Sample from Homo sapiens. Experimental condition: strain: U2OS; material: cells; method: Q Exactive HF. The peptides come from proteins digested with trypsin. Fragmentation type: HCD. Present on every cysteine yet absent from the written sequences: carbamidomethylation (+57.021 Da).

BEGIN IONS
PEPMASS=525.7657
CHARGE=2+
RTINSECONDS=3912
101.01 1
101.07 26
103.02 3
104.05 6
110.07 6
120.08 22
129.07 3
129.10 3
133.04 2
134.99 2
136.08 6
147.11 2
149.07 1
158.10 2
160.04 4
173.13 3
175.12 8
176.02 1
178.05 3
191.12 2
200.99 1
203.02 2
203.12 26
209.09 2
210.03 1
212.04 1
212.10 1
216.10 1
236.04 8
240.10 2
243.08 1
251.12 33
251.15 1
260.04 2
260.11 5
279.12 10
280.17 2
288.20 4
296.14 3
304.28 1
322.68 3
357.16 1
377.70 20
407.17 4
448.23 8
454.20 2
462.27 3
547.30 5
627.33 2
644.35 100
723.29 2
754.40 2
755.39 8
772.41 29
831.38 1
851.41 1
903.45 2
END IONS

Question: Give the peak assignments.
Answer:
175.12,y1 +R
288.20,y2 +L
448.23,y3 +C
547.30,y4 +V
644.35,y5 +P
322.68,y5++
772.41,y6 +Q
903.45,y7 +M
279.12,b2 +FM
407.17,b3 +Q
627.33,y5-NH3
755.39,y6-NH3
251.12,a2
260.11,MQ internal
357.16,MQP internal
101.07,imm(Q)
104.05,imm(M)
120.08,imm(F)
133.04,imm(C(cam))

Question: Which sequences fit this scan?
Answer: FMQPVCLR, probability 0.99

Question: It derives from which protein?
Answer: Zinc finger protein 668 (ZNF668, Q96K58), residues 121 to 128.

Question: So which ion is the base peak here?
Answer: m/z 644.35: y5, the last 5 residues (PVCLR), charge 1+.

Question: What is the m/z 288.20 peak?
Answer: m/z 288.20 represents y2, namely the last 2 residues (LR), charge 1+.